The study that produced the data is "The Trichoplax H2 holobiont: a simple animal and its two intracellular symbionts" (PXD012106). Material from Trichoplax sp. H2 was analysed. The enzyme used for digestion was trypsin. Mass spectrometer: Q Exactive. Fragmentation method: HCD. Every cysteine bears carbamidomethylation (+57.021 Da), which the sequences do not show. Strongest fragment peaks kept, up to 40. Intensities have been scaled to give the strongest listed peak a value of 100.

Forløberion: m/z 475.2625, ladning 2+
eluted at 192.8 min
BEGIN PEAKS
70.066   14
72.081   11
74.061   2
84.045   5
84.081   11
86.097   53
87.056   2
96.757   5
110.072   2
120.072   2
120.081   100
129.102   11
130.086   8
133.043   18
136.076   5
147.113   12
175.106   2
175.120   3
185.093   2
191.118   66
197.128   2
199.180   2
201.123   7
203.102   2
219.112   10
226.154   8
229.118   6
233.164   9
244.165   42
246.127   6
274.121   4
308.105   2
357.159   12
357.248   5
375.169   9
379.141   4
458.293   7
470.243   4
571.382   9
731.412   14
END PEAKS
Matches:
1. AFCLTLPK [high]
Calculated monoisotopic mass: 948.5103 Da
Error: +0.2 ppm
Bonds covered: 6 of 7
Protein: Importin subunit alpha (TRIADDRAFT_56212, B3RXH6)
Protein positions: 422-429
Annotation: 120.08 immonium F; 191.12 a2; 86.10 immonium L/I; 244.17 y2; 133.04 immonium C(cam); 731.41 y6; 70.07 immonium P; 147.11 y1; 357.16 internal CLT-18; 129.10 y1-18; 84.08 immonium K-17; 219.11 b2; 571.38 y5; 375.17 internal CLT; 130.09 y1-17; 226.15 y2-18; 458.29 y4; 246.13 internal CL-28; 357.25 y3; 379.14 b3; 274.12 internal CL; 308.11 internal FC; 74.06 immonium T